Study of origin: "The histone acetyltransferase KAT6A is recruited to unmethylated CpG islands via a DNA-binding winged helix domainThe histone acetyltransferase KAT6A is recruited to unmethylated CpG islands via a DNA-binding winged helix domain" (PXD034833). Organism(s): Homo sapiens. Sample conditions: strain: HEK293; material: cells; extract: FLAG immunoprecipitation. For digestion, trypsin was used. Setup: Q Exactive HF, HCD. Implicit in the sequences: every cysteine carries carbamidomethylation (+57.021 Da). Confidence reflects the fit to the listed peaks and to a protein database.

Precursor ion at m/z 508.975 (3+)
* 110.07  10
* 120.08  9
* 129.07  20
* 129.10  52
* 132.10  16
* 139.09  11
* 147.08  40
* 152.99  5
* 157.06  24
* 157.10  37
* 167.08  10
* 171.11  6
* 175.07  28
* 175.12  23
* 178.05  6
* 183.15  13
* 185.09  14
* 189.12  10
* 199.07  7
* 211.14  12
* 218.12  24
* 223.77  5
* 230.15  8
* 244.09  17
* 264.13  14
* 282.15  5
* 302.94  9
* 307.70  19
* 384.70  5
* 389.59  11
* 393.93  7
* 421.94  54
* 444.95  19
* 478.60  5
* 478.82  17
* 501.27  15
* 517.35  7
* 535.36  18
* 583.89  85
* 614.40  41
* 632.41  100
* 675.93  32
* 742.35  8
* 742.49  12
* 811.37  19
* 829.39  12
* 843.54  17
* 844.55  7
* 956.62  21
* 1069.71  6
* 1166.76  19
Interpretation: SSSPPILTKPTLKR
Estimated confidence: very high, 99%
Mods: none
Theoretical neutral mass: 1523.9035 Da
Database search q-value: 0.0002
Source protein: Histone acetyltransferase KAT6A (KAT6A, Q92794)
Residues: 999-1012
Precursor neutral mass: 1523.903 Da
Order not fixed by the main ion series: T11-K13
Assigned peaks: 175.12 [y1] | 517.35 [y4] | 614.40 [y5] | 307.70 [y5^2] | 742.49 [y6] | 843.54 [y7] | 956.62 [y8] | 478.82 [y8^2] | 1069.71 [y9] | 535.36 [y9^2] | 1166.76 [y10] | 583.89 [y10^2] | 632.41 [y11^2] | 421.94 [y11^3] | 675.93 [y12^2] | 175.07 [b2] | 157.06 [b2-H2O] | 244.09 [b3-H2O] | 147.08 [a2] | 157.10 [SP-CO internal] | 167.08 [SP-H2O internal] | 183.15 [PI-CO internal] | 185.09 [SP internal] | 211.14 [PI internal] | 230.15 [TK internal] | 264.13 [SPP-H2O internal] | 282.15 [SPP internal]